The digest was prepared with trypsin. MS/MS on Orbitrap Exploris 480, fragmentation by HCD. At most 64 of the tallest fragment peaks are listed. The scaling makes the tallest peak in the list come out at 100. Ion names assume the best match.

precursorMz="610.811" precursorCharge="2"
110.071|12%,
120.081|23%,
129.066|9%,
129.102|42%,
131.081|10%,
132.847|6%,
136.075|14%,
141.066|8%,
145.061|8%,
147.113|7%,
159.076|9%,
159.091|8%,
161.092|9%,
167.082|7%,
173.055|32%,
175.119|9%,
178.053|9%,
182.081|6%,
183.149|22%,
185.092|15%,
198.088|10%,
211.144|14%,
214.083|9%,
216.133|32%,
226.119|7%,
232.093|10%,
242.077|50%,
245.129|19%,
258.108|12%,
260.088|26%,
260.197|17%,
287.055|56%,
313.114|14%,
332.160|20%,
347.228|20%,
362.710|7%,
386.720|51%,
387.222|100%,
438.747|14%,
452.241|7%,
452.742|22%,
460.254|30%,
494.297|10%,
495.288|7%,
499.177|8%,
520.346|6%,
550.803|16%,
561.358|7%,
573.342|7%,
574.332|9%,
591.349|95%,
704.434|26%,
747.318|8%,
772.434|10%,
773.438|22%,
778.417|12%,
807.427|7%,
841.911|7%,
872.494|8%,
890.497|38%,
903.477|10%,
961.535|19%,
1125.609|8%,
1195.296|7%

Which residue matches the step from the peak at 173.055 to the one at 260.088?
The two peaks differ by 87.033; this matches serine (S), residue mass 87.032.

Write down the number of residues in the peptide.
Its length is 12 residues.

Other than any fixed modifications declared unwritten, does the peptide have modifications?
None to report.

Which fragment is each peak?
120.081: F immonium
145.061: a2
173.055: b2
232.093: a3
242.077: b3-H2O
258.108: internal-AGE
260.088: b3
260.197: y2
313.114: b4-H2O
332.160: internal-PFS
347.228: y3
460.254: internal-PFSK
494.297: y4
499.177: b6-H2O
573.342: y5-H2O
591.349: y5
704.434: y6
872.494: y8-H2O
890.497: y8
961.535: y9

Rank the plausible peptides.
DGSAGELPFSKL, probability 99%

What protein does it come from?
Uncharacterized protein (HID58_081242, A0ABQ7Y771, Brassica napus), residues 167 to 178; it is shared, with other genes numbering 1.

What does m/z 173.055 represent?
m/z 173.055 corresponds to b2, i.e. the first 2 residues (DG), charge 1+.

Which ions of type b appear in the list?
b2 and b3.

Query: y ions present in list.
y2, y3, y4, y5, y6, y8 and y9.